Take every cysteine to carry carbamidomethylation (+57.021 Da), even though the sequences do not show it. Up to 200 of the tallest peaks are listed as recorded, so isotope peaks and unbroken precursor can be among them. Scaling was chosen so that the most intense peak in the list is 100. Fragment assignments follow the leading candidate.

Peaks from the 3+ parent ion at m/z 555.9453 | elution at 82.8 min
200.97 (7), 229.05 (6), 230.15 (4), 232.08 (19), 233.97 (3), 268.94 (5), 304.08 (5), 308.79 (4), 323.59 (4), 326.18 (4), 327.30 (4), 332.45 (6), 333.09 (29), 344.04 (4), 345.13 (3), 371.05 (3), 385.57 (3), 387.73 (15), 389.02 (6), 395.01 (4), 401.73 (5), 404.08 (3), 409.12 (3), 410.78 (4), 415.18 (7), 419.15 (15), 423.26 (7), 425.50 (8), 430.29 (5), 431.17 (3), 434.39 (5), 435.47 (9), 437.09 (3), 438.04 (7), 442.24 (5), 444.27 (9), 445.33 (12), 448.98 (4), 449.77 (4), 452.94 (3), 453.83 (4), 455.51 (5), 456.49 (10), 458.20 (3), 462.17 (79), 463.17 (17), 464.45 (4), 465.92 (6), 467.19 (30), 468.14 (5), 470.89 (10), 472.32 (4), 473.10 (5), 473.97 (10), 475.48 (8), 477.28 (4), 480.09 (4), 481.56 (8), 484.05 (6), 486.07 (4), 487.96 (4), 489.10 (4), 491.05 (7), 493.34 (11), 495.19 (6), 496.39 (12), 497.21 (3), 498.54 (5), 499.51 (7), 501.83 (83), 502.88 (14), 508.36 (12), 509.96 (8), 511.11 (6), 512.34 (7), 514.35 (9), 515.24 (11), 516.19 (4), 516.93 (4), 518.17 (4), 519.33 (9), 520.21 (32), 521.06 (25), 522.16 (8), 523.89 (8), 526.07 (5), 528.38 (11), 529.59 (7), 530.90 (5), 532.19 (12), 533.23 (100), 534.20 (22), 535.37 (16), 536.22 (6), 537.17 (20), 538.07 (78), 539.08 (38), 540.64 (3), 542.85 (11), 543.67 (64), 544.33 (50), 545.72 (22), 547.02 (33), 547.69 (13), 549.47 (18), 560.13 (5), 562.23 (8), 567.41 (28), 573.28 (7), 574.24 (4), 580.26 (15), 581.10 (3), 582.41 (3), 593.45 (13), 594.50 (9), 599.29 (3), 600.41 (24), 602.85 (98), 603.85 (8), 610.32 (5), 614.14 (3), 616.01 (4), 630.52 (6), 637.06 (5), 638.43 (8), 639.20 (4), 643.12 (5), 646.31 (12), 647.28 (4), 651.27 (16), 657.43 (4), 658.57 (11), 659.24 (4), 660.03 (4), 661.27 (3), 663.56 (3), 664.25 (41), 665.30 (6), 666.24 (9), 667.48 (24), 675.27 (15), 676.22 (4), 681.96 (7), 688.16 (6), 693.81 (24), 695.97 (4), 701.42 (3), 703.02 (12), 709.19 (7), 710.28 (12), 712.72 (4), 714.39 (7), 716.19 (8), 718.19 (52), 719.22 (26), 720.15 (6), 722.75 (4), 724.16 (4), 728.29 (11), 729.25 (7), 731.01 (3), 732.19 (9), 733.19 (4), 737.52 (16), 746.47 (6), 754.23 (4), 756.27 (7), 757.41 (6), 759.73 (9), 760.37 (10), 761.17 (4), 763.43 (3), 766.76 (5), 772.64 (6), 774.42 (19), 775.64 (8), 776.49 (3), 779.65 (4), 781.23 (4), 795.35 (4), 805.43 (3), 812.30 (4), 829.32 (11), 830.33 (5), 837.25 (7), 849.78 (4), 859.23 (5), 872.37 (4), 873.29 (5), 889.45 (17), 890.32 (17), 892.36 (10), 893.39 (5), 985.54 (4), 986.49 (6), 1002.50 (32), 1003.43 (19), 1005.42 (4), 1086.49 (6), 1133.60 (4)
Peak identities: y2 at 232.08, y3 at 333.09, b7^2 at 387.73, b8^2 at 445.33, y4 at 462.17, y9^2 at 496.39, b9^2 at 501.83, y5-H2O at 515.24, y5 at 533.23, y5 isotope at 534.20, b5 at 562.23, b10^2 at 567.41, y12^2 or y6-H2O at 646.31, y6 at 664.25, y6 isotope at 665.30, b12^2 at 667.48, b6 at 675.27, b6 isotope at 676.22, y13^2 at 703.02, b13^2 at 718.19, y7-NH3 at 760.37, y7-NH3 isotope at 761.17, b7 at 774.42, b8 at 889.45, y8 at 892.36, y8 isotope at 893.39, b9 at 1002.50, b9 isotope at 1003.43, b10 at 1133.60
Best match: NFNSVLVDLMAETGR (99%)
Modified residues: none
Elemental formula: C71H116N20O24S
Calculated mass: 1664.8192 Da
Bonds covered: 10 of 14
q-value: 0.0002
Precursor neutral mass: 1664.814 Da
Stretches of unproven order: N1-F2, N3-V5, G14-R15

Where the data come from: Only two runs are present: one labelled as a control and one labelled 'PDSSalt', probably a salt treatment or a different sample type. The proteins were cleaved with trypsin. Fragmentation: CID. Fragment tolerance: 0.5 m/z.